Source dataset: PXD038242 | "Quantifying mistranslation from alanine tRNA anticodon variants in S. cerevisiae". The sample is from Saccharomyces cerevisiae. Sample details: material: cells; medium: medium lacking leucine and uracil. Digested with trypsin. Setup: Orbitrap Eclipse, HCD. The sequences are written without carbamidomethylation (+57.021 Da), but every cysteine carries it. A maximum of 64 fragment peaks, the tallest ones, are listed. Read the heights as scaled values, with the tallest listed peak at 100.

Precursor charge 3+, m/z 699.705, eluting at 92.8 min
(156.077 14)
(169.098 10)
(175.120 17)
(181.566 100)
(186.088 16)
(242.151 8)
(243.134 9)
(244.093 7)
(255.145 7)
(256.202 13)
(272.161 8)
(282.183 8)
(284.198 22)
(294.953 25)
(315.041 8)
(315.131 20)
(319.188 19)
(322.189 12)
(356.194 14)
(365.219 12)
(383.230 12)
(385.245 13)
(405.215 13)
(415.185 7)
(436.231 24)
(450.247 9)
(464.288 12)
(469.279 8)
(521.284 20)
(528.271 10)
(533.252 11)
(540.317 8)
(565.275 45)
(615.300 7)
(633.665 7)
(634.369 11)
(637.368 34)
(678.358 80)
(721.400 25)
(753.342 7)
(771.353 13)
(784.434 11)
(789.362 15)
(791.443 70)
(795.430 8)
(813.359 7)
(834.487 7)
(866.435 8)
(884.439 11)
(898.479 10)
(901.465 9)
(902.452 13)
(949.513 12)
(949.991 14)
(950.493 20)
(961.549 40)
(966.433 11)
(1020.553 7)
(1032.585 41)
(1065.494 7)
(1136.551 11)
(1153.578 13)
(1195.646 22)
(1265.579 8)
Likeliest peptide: LK[+42.0106]EDSSSIYAK[+42.0106]ILENFR
ID confidence: 0.85
Not ruled out: something else (0.15)
Molecular formula: C94H149N23O31
Theoretical neutral mass: 2096.0790 Da
Matched intensity: 48%
Cleavages seen: 13 of 16
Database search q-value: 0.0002
Source protein: General negative regulator of transcription subunit 3 (NOT3, P06102)
Location: 685-701
Measured neutral mass: 2096.093 Da
Annotated peaks:
(156.077 14) unknown
(169.098 10) unknown
(175.120 17) y1
(181.566 100) unknown
(186.088 16) unknown
(242.151 8) int. AK[+42.0106]
(243.134 9) int. LE
(244.093 7) int. EN
(255.145 7) unknown
(256.202 13) a2
(272.161 8) unknown
(282.183 8) unknown
(284.198 22) b2
(294.953 25) unknown
(315.041 8) unknown
(315.131 20) unknown
(319.188 19) unknown
(322.189 12) y2
(356.194 14) unknown
(365.219 12) unknown
(383.230 12) unknown
(385.245 13) a3
(405.215 13) int. YAK[+42.0106]
(415.185 7) int. K[+42.0106]ED
(436.231 24) y3
(450.247 9) unknown
(464.288 12) unknown
(469.279 8) unknown
(521.284 20) unknown
(528.271 10) b4
(533.252 11) unknown
(540.317 8) unknown
(565.275 45) y4
(615.300 7) b5
(633.665 7) unknown
(634.369 11) unknown
(637.368 34) unknown
(678.358 80) y5
(721.400 25) unknown
(753.342 7) unknown
(771.353 13) b7-H2O
(784.434 11) unknown
(789.362 15) b7
(791.443 70) y6
(795.430 8) unknown
(813.359 7) unknown
(834.487 7) unknown
(866.435 8) unknown
(884.439 11) b8-H2O
(898.479 10) unknown
(901.465 9) unknown
(902.452 13) b8
(949.513 12) unknown
(949.991 14) unknown
(950.493 20) unknown
(961.549 40) y7
(966.433 11) unknown
(1020.553 7) unknown
(1032.585 41) y8
(1065.494 7) unknown
(1136.551 11) b10
(1153.578 13) unknown
(1195.646 22) y9
(1265.579 8) unknown